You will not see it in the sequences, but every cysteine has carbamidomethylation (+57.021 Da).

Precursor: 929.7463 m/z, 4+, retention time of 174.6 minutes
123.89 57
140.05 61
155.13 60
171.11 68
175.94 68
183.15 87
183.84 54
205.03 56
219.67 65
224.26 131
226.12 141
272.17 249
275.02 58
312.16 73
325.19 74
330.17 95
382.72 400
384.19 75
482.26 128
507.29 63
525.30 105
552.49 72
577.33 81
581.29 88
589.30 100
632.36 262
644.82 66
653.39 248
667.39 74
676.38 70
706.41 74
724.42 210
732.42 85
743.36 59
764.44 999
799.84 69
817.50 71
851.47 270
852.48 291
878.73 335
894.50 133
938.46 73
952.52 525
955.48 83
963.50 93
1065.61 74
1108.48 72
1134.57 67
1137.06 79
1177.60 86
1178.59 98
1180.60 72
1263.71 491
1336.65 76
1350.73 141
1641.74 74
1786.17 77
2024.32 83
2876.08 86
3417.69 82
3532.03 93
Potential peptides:
* EVTPILAQTQSSGPQTSTTPQVLSPTITSPPNALPR picked at isotope +1 - good
Chemical formula: C161H268N44O56
Calculated monoisotopic mass: 3713.9476 Da
Bond coverage: 14 of 35
Measured neutral mass: 3714.956 Da (M+1 peak)
Order taken from the database: E1-T3, P4-L6, T9-T19, P20-V22, P25-T26, P31-L34, P35-R36
Peak identities: [(272.17, "y(2)+ +PR"), (667.39, "y(6)+"), (764.44, "y(7)+ +P"), (382.72, "y(7)++"), (851.47, "y(8)+ +S"), (952.52, "y(9)+ +T"), (1065.61, "y(10)+ +I"), (1263.71, "y(12)+ +PT"), (632.36, "y(12)++"), (1350.73, "y(13)+ +S"), (732.42, "y(14)++ +L"), (894.50, "y(17)++ +PQV"), (330.17, "b(3)+ +EVT"), (653.39, "b(6)+ +PIL"), (724.42, "b(7)+ +A"), (852.48, "b(8)+ +Q"), (312.16, "b(3)-H2O+"), (706.41, "b(7)-H2O+"), (226.12, "int PQ"), (325.19, "int PQV"), (384.19, "int GPQT"), (525.30, "int PQVLS")]

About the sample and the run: The specimen is from Homo sapiens. Recorded for this sample: material: cells; strain: 143B.TK- and its rho0 derivative (mixed); method: SILAC labelling, Q Exactive; silac mix: rho0 cells versus parental 143B.TK- cells. The digesting enzyme was trypsin. Fragmentation mode: HCD.